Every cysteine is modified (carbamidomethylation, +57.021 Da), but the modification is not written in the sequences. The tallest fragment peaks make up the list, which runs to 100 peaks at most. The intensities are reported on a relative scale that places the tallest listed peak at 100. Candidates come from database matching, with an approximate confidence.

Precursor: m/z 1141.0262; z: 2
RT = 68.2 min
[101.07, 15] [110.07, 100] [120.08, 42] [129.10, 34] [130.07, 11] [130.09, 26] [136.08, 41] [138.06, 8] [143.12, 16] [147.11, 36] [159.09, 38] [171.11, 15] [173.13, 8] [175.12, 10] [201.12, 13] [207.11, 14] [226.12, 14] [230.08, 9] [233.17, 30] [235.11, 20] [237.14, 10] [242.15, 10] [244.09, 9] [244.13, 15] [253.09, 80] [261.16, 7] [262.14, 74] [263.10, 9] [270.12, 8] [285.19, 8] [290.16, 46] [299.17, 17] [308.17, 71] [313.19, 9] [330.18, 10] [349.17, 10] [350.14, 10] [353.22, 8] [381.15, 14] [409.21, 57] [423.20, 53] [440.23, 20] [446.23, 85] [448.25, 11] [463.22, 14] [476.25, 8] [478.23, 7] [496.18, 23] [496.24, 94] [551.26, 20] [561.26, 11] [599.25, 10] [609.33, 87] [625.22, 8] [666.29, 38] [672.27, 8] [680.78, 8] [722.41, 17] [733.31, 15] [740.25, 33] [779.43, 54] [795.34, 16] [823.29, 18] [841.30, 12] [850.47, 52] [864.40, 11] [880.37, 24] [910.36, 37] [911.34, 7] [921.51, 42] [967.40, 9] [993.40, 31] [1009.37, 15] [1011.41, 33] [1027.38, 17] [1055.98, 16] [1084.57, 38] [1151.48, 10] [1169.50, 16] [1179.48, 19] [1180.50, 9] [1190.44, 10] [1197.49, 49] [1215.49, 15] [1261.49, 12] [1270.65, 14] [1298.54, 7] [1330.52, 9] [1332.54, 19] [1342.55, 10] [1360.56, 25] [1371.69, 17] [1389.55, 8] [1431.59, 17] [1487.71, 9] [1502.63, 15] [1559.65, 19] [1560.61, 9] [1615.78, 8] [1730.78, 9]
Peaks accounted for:
ion	m/z
imm(Q)	101.07
imm(H)	110.07
imm(F)	120.08
y1-H2O	129.10
y1-NH3	130.09
imm(Y)	136.08
a2	143.12
y1	147.11
imm(W)	159.09
b2	171.11
internal LS-CO	173.13
internal LS	201.12
internal YA-CO	207.11
internal YA	235.11
internal VH	237.14
internal AGI	242.15
internal DQ	244.09
y2-H2O	244.13
internal HD	253.09
y2	262.14
internal FD	263.10
b3-H2O	290.16
b3	308.17
internal AAGI	313.19
internal HDQ	381.15
y3	409.21
b4	423.20
internal LSFD	463.22
y4-H2O	478.23
internal HDQD	496.18
y4	496.24
b5	551.26
b10++	599.25
y5	609.33
b6	666.29
b11-NH3++	672.27
b11++	680.78
y6	722.41
y7	779.43
b7	795.34
y8	850.47
b8	910.36
y9	921.51
b9-H2O	993.40
b9	1011.41
y18++	1055.98
y10	1084.57
a10	1169.50
b10-H2O	1179.48
b10	1197.49
y11	1270.65
b11-H2O	1342.55
b11	1360.56
y12	1371.69
b12	1431.59
b13	1502.63
b14	1559.65
y14	1615.78
y15	1730.78
Putative peptide: AVHDQDEDTWYAAGILSFDK
Certainty: 99%
Lower-ranked matches: none
Modifications: none | Formula: C102H145N25O35 | Theoretical neutral mass: 2280.0335 Da | Cleavages seen: 18 of 19 | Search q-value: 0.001 | Organism: Zalophus californianus | Neutral mass: 2280.038 Da | Peptide ends: one end was not made by the enzyme

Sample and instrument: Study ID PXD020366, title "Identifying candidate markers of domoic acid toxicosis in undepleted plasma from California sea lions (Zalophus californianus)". Sample species: Zalophus californianus. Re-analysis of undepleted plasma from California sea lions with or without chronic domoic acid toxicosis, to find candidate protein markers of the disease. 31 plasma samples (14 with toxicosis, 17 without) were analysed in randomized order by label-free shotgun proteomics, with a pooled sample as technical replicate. The sample: material: plasma, undepleted. The peptides result from digestion with trypsin. Which instrument? Orbitrap Fusion Lumos.